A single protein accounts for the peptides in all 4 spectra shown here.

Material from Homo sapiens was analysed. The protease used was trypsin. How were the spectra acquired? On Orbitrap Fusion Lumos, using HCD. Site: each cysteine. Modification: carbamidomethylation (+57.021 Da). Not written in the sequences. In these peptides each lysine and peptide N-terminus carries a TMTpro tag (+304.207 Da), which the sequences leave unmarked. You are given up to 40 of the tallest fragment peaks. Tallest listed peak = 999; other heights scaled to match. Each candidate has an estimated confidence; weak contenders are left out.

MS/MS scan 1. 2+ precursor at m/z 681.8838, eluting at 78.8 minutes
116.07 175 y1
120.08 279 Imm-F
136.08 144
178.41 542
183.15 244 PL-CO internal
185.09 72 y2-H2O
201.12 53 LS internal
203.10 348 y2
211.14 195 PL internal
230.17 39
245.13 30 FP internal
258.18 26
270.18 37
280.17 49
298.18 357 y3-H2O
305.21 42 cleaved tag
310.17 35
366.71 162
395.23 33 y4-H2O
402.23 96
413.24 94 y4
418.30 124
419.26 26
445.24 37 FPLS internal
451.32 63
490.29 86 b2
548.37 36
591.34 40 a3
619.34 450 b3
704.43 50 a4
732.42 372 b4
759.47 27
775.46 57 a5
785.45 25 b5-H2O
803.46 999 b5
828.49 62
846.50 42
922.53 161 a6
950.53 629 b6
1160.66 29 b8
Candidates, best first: {"GQELAFPLSP": "near certain, 99%"}

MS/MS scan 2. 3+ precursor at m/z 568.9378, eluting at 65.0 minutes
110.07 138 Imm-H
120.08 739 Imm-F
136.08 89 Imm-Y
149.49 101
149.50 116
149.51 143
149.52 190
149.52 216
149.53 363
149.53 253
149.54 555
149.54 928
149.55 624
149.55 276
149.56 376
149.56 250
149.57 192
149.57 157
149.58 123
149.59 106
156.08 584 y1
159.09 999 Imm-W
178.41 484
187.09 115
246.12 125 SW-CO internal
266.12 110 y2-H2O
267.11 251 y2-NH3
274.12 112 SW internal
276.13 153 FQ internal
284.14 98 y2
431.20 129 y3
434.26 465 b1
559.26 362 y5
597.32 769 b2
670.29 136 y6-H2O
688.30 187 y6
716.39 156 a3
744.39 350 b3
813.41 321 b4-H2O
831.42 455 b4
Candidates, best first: {"EYFSWEGAFQH": "near certain, 99%"}

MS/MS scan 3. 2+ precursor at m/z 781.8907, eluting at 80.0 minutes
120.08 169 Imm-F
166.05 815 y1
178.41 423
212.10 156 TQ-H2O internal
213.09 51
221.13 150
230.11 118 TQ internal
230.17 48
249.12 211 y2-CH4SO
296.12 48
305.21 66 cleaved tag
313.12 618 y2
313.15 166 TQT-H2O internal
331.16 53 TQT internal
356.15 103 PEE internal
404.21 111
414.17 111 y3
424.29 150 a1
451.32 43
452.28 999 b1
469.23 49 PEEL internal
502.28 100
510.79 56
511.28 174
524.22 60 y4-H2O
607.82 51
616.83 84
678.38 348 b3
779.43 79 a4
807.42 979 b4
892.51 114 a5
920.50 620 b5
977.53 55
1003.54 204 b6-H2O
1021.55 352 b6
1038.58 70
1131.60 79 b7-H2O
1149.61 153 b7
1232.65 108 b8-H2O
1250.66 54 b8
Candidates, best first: {"FPEELTQTFM(ox)": "near certain, 99%"}

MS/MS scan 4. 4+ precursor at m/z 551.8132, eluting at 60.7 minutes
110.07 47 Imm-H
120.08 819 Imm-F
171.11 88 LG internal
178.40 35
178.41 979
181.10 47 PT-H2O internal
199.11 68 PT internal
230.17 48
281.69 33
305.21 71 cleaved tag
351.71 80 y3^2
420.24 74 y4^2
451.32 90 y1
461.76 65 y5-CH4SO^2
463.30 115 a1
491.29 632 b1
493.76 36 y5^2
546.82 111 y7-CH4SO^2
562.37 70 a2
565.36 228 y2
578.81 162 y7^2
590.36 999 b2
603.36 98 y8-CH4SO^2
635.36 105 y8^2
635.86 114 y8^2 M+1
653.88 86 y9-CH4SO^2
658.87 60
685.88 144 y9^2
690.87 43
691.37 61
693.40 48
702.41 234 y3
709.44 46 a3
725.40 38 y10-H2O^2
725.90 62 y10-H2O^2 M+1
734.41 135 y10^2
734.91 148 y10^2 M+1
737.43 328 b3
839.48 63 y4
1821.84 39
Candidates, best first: {"WVFPTLGIM(ox)HHNK": "near certain, 99%"}

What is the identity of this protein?
Elongation factor 1-gamma (EEF1G, P26641).

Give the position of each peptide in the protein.
WVFPTLGIMHHNK (113-125), FPEELTQTFM (328-337), GQELAFPLSP (379-388), EYFSWEGAFQH (415-425).

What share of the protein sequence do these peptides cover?
They account for 44 of the protein's 437 residues (10%).